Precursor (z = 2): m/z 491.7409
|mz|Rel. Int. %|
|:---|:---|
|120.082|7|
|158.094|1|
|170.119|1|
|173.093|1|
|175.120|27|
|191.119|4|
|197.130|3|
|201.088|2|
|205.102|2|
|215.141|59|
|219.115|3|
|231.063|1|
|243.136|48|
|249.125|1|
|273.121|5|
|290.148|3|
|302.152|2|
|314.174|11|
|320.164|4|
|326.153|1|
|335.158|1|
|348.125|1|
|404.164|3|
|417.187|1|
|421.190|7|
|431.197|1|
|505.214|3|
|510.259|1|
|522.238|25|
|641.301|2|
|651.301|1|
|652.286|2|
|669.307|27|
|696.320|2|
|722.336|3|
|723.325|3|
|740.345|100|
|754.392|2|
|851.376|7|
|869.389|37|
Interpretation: IEAFTMDR
Posterior probability: 99%
Modifications: none
Monoisotopic mass: 981.4590 Da
Bond coverage: 7 of 7
Protein: Argininosuccinate synthase (ASS1, P00966)
Observed mass: 981.467 Da
Peak annotations: 120.08 immonium F | 158.09 y1-NH3 | 173.09 internal EA-CO | 175.12 y1 | 191.12 internal AF-CO | 201.09 internal EA | 215.14 a2 | 219.12 internal AF | 243.14 b2 | 249.13 internal FT | 273.12 y2-NH3 | 290.15 y2 | 302.15 internal AFT-H2O | 314.17 b3 | 320.16 internal AFT | 326.15 y5-H2O++ | 335.16 y5++ | 348.13 internal TMD | 404.16 y3-NH3 | 421.19 y3 | 505.21 y4-NH3 | 522.24 y4 | 651.30 y5-H2O | 652.29 y5-NH3 | 669.31 y5 | 722.34 y6-H2O | 723.33 y6-NH3 | 740.35 y6 | 851.38 y7-H2O | 869.39 y7

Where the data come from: Sample source (organism): Homo sapiens. Fragment ions were generated by HCD.